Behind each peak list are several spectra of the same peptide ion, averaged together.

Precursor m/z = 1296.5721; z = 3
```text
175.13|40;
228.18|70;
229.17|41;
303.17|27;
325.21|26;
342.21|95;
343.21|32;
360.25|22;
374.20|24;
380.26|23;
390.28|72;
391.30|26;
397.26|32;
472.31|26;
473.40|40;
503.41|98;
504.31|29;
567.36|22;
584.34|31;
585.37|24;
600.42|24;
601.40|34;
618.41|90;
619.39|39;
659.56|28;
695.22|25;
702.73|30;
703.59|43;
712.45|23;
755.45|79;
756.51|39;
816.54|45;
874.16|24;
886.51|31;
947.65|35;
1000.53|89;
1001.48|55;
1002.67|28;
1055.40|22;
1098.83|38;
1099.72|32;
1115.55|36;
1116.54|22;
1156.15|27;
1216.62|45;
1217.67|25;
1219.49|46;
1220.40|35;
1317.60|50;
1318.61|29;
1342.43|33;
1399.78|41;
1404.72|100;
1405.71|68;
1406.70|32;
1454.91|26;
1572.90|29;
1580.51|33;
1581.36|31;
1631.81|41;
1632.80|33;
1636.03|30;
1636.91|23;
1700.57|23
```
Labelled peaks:
* 175.13 = y1
* 228.18 = b2
* 303.17 = y2
* 325.21 = b3-17
* 342.21 = b3
* 390.28 = y3
* 391.30 = y3+i
* 473.40 = b4
* 503.41 = y4
* 504.31 = y4+i
* 584.34 = b5-17
* 600.42 = y5-18
* 601.40 = b5
* 618.41 = y5
* 619.39 = y5+i
* 659.56 = y11(2+)
* 712.45 = b6-17
* 755.45 = y6
* 756.51 = y6+i
* 816.54 = b7 or y14(2+)
* 874.16 = y15(2+)
* 886.51 = y7
* 947.65 = y16(2+)
* 1000.53 = y8
* 1001.48 = y8+i
* 1055.40 = y18(2+)
* 1098.83 = y19(2+)
* 1115.55 = y9
* 1116.54 = y9+i
* 1216.62 = y10
* 1217.67 = y10+i
* 1219.49 = y22(2+)
* 1317.60 = y11
* 1318.61 = y11+i
* 1404.72 = y12
* 1405.71 = y12+i
* 1580.51 = y28(2+)
* 1631.81 = y14
* 1632.80 = y14+i
* 1636.03 = b29(2+)
Best hit: LNNMQQSFQDNMGALSSQFDNLSTTDNMHDISQR
Estimated confidence: 0.99
Mods: none | Formula: C158H247N49O60S3 | Calculated mass: 3886.6945 Da | Share of listed intensity explained: 72% | Bond coverage: 23 of 33 | Stretches of unproven order: L1-N2, S7-M12, G13-L15, S17-Q18, N21-L22

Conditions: Species sampled: Zea mays. MS/MS fragmentation: HCD. Fragment masses are of low resolution, good to about 0.5 m/z.